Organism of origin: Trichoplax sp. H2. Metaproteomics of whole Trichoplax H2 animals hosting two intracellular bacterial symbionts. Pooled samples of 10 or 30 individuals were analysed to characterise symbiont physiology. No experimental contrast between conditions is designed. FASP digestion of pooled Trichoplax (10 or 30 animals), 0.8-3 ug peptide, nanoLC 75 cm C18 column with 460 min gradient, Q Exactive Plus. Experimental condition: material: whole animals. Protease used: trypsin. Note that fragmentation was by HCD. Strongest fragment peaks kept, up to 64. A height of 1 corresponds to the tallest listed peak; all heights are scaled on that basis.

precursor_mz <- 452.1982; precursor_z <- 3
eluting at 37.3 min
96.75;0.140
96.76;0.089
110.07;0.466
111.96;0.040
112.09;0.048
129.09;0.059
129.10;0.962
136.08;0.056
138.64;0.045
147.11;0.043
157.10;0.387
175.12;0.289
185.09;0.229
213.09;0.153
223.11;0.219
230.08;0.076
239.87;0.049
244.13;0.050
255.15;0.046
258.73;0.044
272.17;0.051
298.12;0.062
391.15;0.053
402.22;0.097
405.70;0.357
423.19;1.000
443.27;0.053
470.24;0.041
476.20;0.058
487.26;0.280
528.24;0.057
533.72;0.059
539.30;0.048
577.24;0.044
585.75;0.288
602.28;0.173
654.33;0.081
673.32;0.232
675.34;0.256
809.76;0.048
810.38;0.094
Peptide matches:
1. SPDNMHADQSPR (0.99)
Modifications: none | Calculated mass: 1353.5732 Da | Precursor mass error: -0.3 ppm | Explained intensity: 63% | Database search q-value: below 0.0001 | Neutral mass: 1353.573 Da | Order not fixed by the main ion series: N4-M5, Q9-S10
Peaks accounted for:
96.75;0.140 [?]
96.76;0.089 [?]
110.07;0.466 [Imm-H]
111.96;0.040 [?]
112.09;0.048 [Imm-R-NH3]
129.09;0.059 [?]
129.10;0.962 [?]
136.08;0.056 [?]
138.64;0.045 [?]
147.11;0.043 [?]
157.10;0.387 [a2]
175.12;0.289 [y1]
185.09;0.229 [b2]
213.09;0.153 [int PD]
223.11;0.219 [?]
230.08;0.076 [int DN]
239.87;0.049 [?]
244.13;0.050 [y4²⁺]
255.15;0.046 [y2-NH3]
258.73;0.044 [?]
272.17;0.051 [y2]
298.12;0.062 [?]
391.15;0.053 [?]
402.22;0.097 [?]
405.70;0.357 [y7²⁺]
423.19;1.000 [y11³⁺]
443.27;0.053 [?]
470.24;0.041 [y4-NH3]
476.20;0.058 [?]
487.26;0.280 [y4]
528.24;0.057 [y9²⁺]
533.72;0.059 [?]
539.30;0.048 [?]
577.24;0.044 [y10-NH3²⁺]
585.75;0.288 [y10²⁺]
602.28;0.173 [y5]
654.33;0.081 [?]
673.32;0.232 [y6]
675.34;0.256 [?]
809.76;0.048 [?]
810.38;0.094 [y7]